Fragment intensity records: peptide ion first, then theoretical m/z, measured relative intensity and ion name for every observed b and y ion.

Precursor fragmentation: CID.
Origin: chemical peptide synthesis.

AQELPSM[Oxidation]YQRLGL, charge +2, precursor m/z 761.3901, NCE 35
'302.207': 2 (y3)
'329.146': 13 (b3)
'375.219': 2 (y6++)
'442.230': 17 (b4)
'458.309': 11 (y4)
'492.253': 3 (y8++)
'539.282': 4 (b5)
'540.779': 12 (y9++)
'586.367': 9 (y5)
'597.321': 14 (y10++)
'610.790': 14 (b10++)
'626.314': 4 (b6)
'661.842': 11 (y11++)
'667.332': 31 (b11++)
'695.843': 27 (b12++)
'725.872': 9 (y12++)
'749.430': 12 (y6)
'773.350': 3 (b7)
'896.466': 5 (y7)
'936.413': 11 (b8)
'983.498': 4 (y8)
'1064.472': 11 (b9)
'1080.551': 100 (y9)
'1193.635': 14 (y10)
'1220.573': 8 (b10)
'1322.677': 7 (y11)

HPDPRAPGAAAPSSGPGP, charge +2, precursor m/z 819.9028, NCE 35
'235.119': 2 (b2)
'270.145': 2 (y3)
'350.146': 29 (b3)
'485.746': 3 (b10++)
'501.230': 3 (y6)
'598.283': 21 (y7)
'645.333': 20 (y15++)
'656.823': 6 (b14++)
'669.320': 3 (y8)
'685.334': 2 (b15++)
'702.847': 1 (y16++)
'733.860': 5 (b16++)
'740.357': 5 (y9)
'751.373': 35 (y17++)
'762.371': 17 (b17++)
'771.390': 5 (b7)
'811.394': 37 (y10)
'868.416': 2 (y11)
'965.469': 4 (y12)
'970.485': 2 (b10)
'1036.506': 1 (y13)
'1041.522': 4 (b11)
'1289.660': 100 (y15)
'1369.661': 3 (b15)
'1404.687': 9 (y16)

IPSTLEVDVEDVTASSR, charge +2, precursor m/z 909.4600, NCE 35
'298.176': 2 (b3)
'349.183': 5 (y3)
'399.224': 8 (b4)
'420.220': 7 (y4)
'482.241': 3 (y9++)
'512.308': 7 (b5)
'521.268': 19 (y5)
'620.336': 22 (y6)
'641.350': 12 (b6)
'735.363': 24 (y7)
'740.419': 12 (b7)
'804.392': 1 (y15++)
'852.918': 49 (y16++)
'855.446': 23 (b8)
'864.406': 45 (y8)
'954.514': 7 (b9)
'963.474': 43 (y9)
'1078.501': 100 (y10)
'1083.557': 5 (b10)
'1177.570': 69 (y11)
'1198.584': 11 (b11)
'1297.652': 5 (b12)
'1306.612': 60 (y12)
'1398.700': 2 (b13)
'1419.696': 16 (y13)
'1469.737': 2 (b14)
'1520.744': 9 (y14)
'1607.776': 14 (y15)
'1643.801': 2 (b16)